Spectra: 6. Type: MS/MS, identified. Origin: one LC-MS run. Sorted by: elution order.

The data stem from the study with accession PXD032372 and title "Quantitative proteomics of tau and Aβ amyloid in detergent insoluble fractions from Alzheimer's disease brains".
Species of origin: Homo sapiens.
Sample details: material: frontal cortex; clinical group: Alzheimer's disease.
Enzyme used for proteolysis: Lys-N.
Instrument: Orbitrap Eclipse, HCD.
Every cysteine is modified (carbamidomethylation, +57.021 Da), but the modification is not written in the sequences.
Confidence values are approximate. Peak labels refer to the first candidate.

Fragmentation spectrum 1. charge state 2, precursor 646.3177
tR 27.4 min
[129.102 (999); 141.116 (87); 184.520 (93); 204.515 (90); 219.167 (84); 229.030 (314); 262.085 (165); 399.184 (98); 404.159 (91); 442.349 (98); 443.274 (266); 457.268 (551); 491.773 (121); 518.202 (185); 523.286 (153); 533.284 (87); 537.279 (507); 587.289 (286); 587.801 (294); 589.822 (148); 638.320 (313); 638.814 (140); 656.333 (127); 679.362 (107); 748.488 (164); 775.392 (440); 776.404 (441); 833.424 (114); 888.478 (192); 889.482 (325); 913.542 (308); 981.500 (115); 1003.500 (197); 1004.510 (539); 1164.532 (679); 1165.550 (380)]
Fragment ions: 775.392 = y7; 888.478 = y8 +L; 1003.500 = y9 +D; 404.159 = b3 +KCD
Peptide call: KCDLPSRTVDT (90%)

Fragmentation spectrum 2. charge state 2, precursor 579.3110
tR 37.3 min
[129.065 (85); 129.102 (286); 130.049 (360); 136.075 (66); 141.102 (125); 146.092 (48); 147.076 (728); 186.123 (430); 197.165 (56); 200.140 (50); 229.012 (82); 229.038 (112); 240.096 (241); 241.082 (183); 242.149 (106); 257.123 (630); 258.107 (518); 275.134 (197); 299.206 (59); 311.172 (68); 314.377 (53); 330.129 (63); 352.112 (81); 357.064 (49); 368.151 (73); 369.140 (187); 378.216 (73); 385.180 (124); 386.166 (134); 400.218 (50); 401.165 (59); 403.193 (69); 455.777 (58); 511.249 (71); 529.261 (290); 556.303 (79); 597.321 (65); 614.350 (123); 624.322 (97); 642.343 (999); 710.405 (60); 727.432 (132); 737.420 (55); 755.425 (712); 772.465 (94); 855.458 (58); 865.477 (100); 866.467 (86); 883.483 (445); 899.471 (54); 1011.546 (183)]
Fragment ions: 147.076 = y1 +Q; 275.134 = y2 +Q; 403.193 = y3 +Q; 200.140 = b2 +KA; 400.218 = b4 +EA; 529.261 = b5 +E; 642.343 = b6 +L; 755.425 = b7 +L; 378.216 = b7 2+; 883.483 = b8 +Q; 1011.546 = b9 +Q; 129.065 = y1-H2O; 130.049 = y1-NH3; 257.123 = y2-H2O; 258.107 = y2-NH3; 385.180 = y3-H2O; 386.166 = y3-NH3; 311.172 = b3-H2O; 511.249 = b5-H2O; 737.420 = b7-H2O; 865.477 = b8-H2O; 866.467 = b8-NH3; 614.350 = a6; 727.432 = a7; 242.149 = LQ internal; 330.129 = EAE internal; 401.165 = AEAE internal
Peptide call: KAEAELLQQQ (99%)

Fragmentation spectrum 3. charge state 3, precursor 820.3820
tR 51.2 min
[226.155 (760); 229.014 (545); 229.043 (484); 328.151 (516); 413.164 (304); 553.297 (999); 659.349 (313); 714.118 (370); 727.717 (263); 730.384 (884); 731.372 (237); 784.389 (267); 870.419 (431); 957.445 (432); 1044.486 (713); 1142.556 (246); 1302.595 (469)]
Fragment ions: 328.151 = y3 +PDP; 553.297 = y5 +PK; 870.419 = y8 +STE; 957.445 = y9 +S; 1044.486 = y10 +S; 659.349 = b6; 730.384 = b7 +A; 1142.556 = b11; 1302.595 = b12 +C; 226.155 = PK internal; 413.164 = PAED internal
Peptide call: KFQPASAPAEDCISSSTEPKPDP (90%)

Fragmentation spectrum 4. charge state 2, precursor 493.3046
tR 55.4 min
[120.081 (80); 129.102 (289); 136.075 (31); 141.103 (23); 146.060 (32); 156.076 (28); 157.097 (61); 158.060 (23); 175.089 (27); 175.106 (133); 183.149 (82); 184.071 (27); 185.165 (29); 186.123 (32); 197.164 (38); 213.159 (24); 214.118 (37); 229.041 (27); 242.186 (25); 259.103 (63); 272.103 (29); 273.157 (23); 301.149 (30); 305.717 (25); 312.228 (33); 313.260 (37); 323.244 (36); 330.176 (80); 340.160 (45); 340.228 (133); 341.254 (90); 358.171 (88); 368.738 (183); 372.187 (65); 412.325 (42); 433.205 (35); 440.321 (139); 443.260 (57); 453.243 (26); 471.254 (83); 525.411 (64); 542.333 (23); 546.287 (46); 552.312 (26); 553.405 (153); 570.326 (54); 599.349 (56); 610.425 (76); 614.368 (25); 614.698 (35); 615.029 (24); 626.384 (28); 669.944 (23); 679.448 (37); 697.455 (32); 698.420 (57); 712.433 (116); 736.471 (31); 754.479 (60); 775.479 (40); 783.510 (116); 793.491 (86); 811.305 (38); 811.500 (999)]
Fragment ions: 175.106 = y2 +VG; 433.205 = y6; 546.287 = y7 +L; 242.186 = b2 +KL; 341.254 = b3 +V; 440.321 = b4 +V; 553.405 = b5 +L; 610.425 = b6 +G; 305.717 = b6 2+; 697.455 = b7 +S; 754.479 = b8 +G; 811.500 = b9 +G; 157.097 = y2-H2O; 214.118 = y3-H2O; 358.171 = y5-H2O; 323.244 = b3-H2O; 679.448 = b7-H2O; 340.228 = b7-H2O 2+; 736.471 = b8-H2O; 368.738 = b8-H2O 2+; 793.491 = b9-H2O; 313.260 = a3; 412.325 = a4; 525.411 = a5; 783.510 = a9; 185.165 = LV-CO internal; 213.159 = LV internal; 259.103 = GSGG internal; 301.149 = SGGV internal; 312.228 = LVV internal
Peptide call: KLVVLGSGGVG (99%)

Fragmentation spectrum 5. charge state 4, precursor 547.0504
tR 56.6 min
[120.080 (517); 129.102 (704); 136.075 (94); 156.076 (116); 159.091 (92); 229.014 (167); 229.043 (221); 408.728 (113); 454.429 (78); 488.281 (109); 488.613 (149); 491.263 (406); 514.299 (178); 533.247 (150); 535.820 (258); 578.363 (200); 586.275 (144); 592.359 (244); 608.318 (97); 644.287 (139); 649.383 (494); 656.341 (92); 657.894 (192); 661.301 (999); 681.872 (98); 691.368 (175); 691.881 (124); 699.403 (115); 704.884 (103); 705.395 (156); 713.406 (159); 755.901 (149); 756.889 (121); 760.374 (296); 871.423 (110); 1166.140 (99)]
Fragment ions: 533.247 = y4; 661.301 = y5 +Q; 760.374 = y6 +V; 535.820 = b10 2+; 592.359 = b11 2+ +L; 649.383 = b12 2+ +N; 713.406 = b13 2+ +Q; 586.275 = QRWD internal; 159.091 = imm(W)
Peptide call: KSIVTLQRGSLNQVQRWDG (90%)

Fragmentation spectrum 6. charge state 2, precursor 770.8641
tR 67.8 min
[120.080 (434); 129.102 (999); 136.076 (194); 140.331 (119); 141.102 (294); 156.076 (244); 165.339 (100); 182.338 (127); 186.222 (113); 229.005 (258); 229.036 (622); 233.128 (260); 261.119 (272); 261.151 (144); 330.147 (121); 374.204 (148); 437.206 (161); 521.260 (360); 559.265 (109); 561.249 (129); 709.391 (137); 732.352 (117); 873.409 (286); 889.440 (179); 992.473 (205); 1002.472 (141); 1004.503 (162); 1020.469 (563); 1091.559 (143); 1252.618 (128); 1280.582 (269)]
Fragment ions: 521.260 = y4; 873.409 = b9; 437.206 = b9 2+; 1020.469 = b10 +F; 559.265 = b11 2+ +P; 1280.582 = b12 +Y; 1002.472 = b10-H2O; 992.473 = a10; 374.204 = PYL internal; 120.080 = imm(F); 136.076 = imm(Y)
Peptide call: KVGSGDTNNFPYLE (90%)